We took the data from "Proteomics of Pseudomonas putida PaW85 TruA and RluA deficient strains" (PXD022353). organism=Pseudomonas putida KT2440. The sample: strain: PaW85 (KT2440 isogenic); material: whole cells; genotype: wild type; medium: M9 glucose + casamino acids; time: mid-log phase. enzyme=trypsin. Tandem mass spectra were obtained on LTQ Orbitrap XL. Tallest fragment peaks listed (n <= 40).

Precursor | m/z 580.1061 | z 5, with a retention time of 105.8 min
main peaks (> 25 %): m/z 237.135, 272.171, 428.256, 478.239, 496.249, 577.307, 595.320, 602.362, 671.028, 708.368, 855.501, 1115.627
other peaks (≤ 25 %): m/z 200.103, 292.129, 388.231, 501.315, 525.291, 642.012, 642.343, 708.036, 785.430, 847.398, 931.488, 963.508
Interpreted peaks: {"y3": 388.231, "y4": 501.315, "y5": 602.362, "y8": 855.501, "y8++": 428.256, "y10": 1115.627, "y15++": 785.430, "y18+++": 642.012, "y19+++": 671.028, "b2": 237.135, "b5": 496.249, "b6": 595.320, "b5-H2O": 478.239, "b6-H2O": 577.307, "int YQ": 292.129, "y18+++ isotope": 642.343}
Candidate sequences:
#1 HVTGTVYQSPEKGPDGKPYPGVTLNVR, 90%
Precursor error: +2.1 ppm
Matched intensity: 76%
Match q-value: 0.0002
Source protein: Dehydrogenase subunit (PP_1661, Q88MB3)
Residues: 211-237
Observed mass: 2895.494 Da
Order taken from the database: H1-V2, T3-T5, Y7-Q8, P10-K12, G13-K17, P18-Y19, P20-V22, N25-R27